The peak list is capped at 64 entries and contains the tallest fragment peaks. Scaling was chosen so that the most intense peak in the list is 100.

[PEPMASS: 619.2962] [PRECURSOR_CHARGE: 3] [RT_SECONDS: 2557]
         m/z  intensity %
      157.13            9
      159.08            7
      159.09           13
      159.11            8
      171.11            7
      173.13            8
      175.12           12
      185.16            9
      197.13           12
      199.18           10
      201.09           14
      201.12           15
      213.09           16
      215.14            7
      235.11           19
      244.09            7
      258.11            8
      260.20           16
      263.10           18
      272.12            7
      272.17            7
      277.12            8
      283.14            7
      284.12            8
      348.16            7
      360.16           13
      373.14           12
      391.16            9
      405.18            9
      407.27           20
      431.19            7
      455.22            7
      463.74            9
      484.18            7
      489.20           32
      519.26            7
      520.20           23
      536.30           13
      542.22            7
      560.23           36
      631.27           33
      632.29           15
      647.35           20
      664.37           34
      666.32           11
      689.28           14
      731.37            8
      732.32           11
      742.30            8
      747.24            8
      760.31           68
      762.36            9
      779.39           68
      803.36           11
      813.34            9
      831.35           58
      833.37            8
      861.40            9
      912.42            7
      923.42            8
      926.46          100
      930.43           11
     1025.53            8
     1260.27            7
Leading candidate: APDFEAEAVFDQEFIK
ID confidence: 98%
Chemical formula: C86H122N18O28; Precursor mass error: -0.4 ppm; Backbone bonds with an ion: 12 of 15; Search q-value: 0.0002; Measured neutral mass: 1854.867 Da
Assigned peaks:
* 926.46 = y7
* 779.39 = y6
* 760.31 = b7
* 831.35 = b8
* 560.23 = b5
* 664.37 = y5
* 631.27 = b6
* 489.20 = int PDFE
* 520.20 = int FDQE
* 407.27 = y3
* 647.35 = y5-NH3
* 235.11 = int DF-CO
* 263.10 = int DF
* 260.20 = y2
* 213.09 = int PD
* 689.28 = int PDFEAE
* 201.09 = int EA
* 536.30 = y4
* 360.16 = int PDF
* 373.14 = int DQE
* 930.43 = b9
* 732.32 = a7
* 463.74 = y7²⁺
* 405.18 = int QEF
* 813.34 = b8-H2O
* 391.16 = int FDQ
* 762.36 = y6-NH3
* 1025.53 = y8
* 277.12 = int FE
* 258.11 = int QE
* 742.30 = b7-H2O
* 284.12 = b3
* 171.11 = int AV
* 431.19 = b4
* 244.09 = int DQ
* 912.42 = b9-H2O
* 272.12 = int AEA
* 348.16 = int FEA
* 455.22 = y7-NH3²⁺
* 542.22 = b5-H2O

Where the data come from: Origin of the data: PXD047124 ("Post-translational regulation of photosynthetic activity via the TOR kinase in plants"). Species sampled: Nicotiana benthamiana. Experimental condition: material: leaf; treatment: biotin labelling; time: 2 h; extract: streptavidin enrichment of biotinylated proteins. Enzyme used for proteolysis: trypsin. Mass spectrometer: Q Exactive. Fragmentation method: HCD.